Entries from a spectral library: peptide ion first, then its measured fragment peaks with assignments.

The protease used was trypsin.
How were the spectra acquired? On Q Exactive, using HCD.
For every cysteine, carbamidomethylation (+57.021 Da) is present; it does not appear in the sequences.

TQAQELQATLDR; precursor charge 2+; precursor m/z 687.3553
110.071 102
119.081 379
129.102 164
136.075 74
147.112 57
175.119 477 y1
185.165 174
195.076 218
200.103 105 int(QA)
203.101 74
212.103 96 b2-H2O
213.159 70
230.113 702 b2
267.107 65
273.088 98
274.153 62
301.150 191 b3
316.126 58
328.187 210
329.146 80 int(AQE)
344.123 169
346.139 248
362.134 414
403.228 88 y3
417.177 139
427.254 79
504.277 134 y4
509.202 1000
575.315 203 y5
582.255 544
669.338 77
670.376 67
703.372 237 y6
704.367 58
816.456 273 y7
888.471 64
930.398 56
945.499 294 y8
1073.557 196 y9
1144.593 486 y10
Probability: 99%

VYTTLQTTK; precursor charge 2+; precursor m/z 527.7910
74.061 45 imm T
84.045 115 imm Q-NH3
84.081 190 imm K-NH3
86.097 292 imm L/I
96.901 35
96.908 119
101.071 110 imm Q
110.071 191
120.081 28
124.040 146
129.102 327 y1-H2O
130.086 46 y1-NH3
136.076 1000 imm Y
147.113 146 y1
173.129 30
175.119 36
185.092 42 int(TT-H2O)
187.144 41
197.129 28
203.103 32 int(TT)
218.150 35
230.115 28 int(QT)
235.120 44
235.143 735 a2
248.161 81 y2
263.137 139 b2
265.117 24 int(YT)
349.207 119 y3
460.242 91 y4-NH3
477.268 97 y4
497.233 26
590.357 27 y5
691.398 94 y6
695.344 25
696.346 29
712.410 174
769.991 24
792.446 320 y7
793.439 104
796.740 25
Probability: 99%

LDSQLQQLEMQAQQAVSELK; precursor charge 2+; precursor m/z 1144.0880
175.118 637
210.025 341
242.149 287
260.195 217 y2
270.107 212
272.123 335
367.198 235
385.205 191
437.214 352
444.208 348 b4
456.245 242
476.270 579 y4
495.255 191
496.246 201
513.266 283
557.290 182 b5
575.339 207 y5
600.277 448
626.352 212
646.373 234 y6
701.326 200
758.343 1000
774.432 189 y7
813.411 189 b7
869.434 230
871.433 471
973.532 332 y9
1052.417 266
1052.910 444
1053.398 250
1087.503 355
1088.505 406
1101.583 302 y10
1232.628 432 y11
1235.547 197
1361.668 626 y12
1474.754 419 y13
1602.811 295 y14
1730.859 219 y15
2104.806 206
Probability: 99%

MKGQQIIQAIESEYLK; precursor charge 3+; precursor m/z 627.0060
130.086 213 y1-NH3
136.075 790 imm Y
143.118 518
147.112 388 y1
157.097 190
157.133 331
171.112 195
175.118 356
183.148 195
187.144 272
197.128 189
199.180 250
201.123 218
215.139 314 int(IE-CO)
217.081 357 int(ES)
233.094 284
242.149 329 int(QI)
243.133 269 int(IE)
260.196 298 y2
261.090 227
321.175 261
329.687 260
423.259 356 y3
427.229 178 int(GQQI)
531.773 193 y9-H2O(2+)
573.278 335 b5
639.333 606 y5
665.333 244
669.337 195 b6-NH3
686.362 832 b6
701.332 230
750.365 187 y6-H2O
768.375 1000 y6
799.446 360 b7
881.458 519 y7
952.496 664 y8
998.542 206 b9
1063.525 392 y9-NH3
1080.552 380 y9
1091.651 190
Probability: 99%

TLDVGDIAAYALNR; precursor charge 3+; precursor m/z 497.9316
115.087 62
119.049 65
120.080 115
129.102 74
136.075 1000 imm Y
143.117 49
157.133 57 int(IA-CO)
175.118 323 y1
185.127 60 int(IA)
187.107 263 int(DV-CO)
187.143 673 a2
201.122 44
207.112 271 int(AY-CO)
215.102 137 int(DV)
215.138 166 b2
235.106 160 int(AY)
272.129 126
286.136 53 int(GDI)
289.161 116 y2
306.144 62 int(AAY)
318.675 42 y5(2+)
330.165 180 b3
385.212 78
387.148 157 int(DVGD)
402.245 438 y3
429.232 64 b4
456.254 59 y4-NH3
460.289 93
473.281 776 y4
500.229 63
573.370 50
583.268 82 b6-H2O
601.280 191 b6
636.344 670 y5
696.355 61 b7-H2O
707.381 551 y6
714.364 96 b7
778.417 253 y7
785.397 43 b8
1063.538 56
Probability: 99%